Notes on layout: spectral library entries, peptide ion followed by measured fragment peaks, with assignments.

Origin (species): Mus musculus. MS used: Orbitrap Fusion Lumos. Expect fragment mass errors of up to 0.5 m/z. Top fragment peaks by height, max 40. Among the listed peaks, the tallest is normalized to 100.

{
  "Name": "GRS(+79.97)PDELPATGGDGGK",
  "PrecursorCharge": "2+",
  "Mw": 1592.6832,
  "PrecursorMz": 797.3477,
  "ions": [[1235.5, 45, "b13-H3PO4"], [1213.6, 46, "y13"], [1012.4, 34], [835.3, 30, "b7"], [788.2, 27, "parent-H2O^2"], [764.5, 27], [760.3, 33, "y9+i"], [759.3, 100, "y9"], [757.4, 35], [748.5, 96, "parent-H3PO4^2"], [741.4, 31], [739.2, 33], [737.4, 28, "b7-H3PO4"], [730.3, 37], [709.4, 35], [699.3, 86], [681.3, 29], [624.3, 26, "b6-H3PO4"], [606.9, 26], [593.2, 46, "b5"], [591.2, 53, "y7"], [589.1, 31], [573.4, 32], [495.1, 27, "b5-H3PO4"], [490.3, 39, "y6"], [433.2, 31, "y5"], [401.2, 34], [400.2, 41], [399.2, 43], [381.1, 41, "b3"], [376.2, 36, "y4"], [283.2, 62, "b3-H3PO4"], [270.1, 27], [261.2, 89, "y3"], [226.1, 27], [204.1, 55, "y2"], [152.1, 27], [147.1, 30, "y1"], [130.0, 40], [129.1, 35, "y1-H2O"]]
}
Match confidence: secure, 99%